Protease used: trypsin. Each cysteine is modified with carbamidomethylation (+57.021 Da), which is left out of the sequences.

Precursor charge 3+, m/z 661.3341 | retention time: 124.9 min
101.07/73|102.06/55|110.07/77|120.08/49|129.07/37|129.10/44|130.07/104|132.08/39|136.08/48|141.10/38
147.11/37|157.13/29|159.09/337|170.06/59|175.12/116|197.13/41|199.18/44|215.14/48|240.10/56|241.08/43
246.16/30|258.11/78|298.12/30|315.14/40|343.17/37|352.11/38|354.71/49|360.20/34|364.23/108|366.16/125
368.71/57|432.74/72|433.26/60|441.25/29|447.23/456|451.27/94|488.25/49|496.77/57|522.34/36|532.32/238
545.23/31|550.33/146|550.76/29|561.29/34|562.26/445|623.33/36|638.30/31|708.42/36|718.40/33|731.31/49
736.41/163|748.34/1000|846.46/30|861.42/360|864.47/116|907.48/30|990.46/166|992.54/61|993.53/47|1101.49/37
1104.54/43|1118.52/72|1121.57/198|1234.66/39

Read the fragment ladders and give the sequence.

The precursor sits at m/z 661.3341 with charge 3+, so the neutral mass is 1980.980 Da.

Take water plus a proton (19.018) as the start and read the y series from the C-terminus:
y1 175.12: +156.10 = R
y2 246.16: +71.04 = A
y3 360.20: +114.04 = N
y4 447.23: +87.03 = S
y5 562.26: +115.03 = D
y6 748.34: +186.08 = W
y7 861.42: +113.08 = L/I
y8 990.46: +129.04 = E
y9 1118.52: +128.06 = Q
Remainder from the last y ion to MH+: 863.47 = a gap of unknown composition

b ions: N-terminus first, starting mass one proton (1.007):
b? 364.23: +363.22 = a gap of unknown composition
b? 451.27: +87.04 = S
b? 550.33: +99.06 = V
b? 736.41: +186.08 = W
b? 864.47: +128.06 = Q
b? 992.54: +128.07 = Q
b? 1121.57: +129.03 = E
b? 1234.66: +113.09 = L/I

What the steps support is <363.22>SVWQQELWDSNAR; they leave the rest open. Read L as L or I.

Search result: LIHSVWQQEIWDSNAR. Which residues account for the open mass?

363.22 = LIH (calculated 363.227)
Calculated mass 1980.981 Da; observed 1980.980 Da.

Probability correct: 99%
Peak annotations: imm. Q 101.07, imm. E 102.06, imm. H 110.07, imm. W 159.09, y1 175.12, a2 199.18, internal-QE-H2O 240.10, y2 246.16, internal-QE 258.11, internal-WQ 315.14, y3-NH3 343.17, y3 360.20, b3 364.23, y6-NH3++ 366.16, b6++ 368.71, b7++ 432.74, b4-H2O 433.26, y4 447.23, b4 451.27, b8-NH3++ 488.25, b8++ 496.77, a5 522.34, b5-H2O 532.32, y5-NH3 545.23, b5 550.33, y9-H2O++ 550.76, b9++ 561.29, y5 562.26, a6 708.42, b6-H2O 718.40, y6-NH3 731.31, b6 736.41, y6 748.34, b7-H2O 846.46, y7 861.42, b7 864.47, y8 990.46, b8 992.54, y9-NH3 1101.49, b9-NH3 1104.54, y9 1118.52, b9 1121.57, b10 1234.66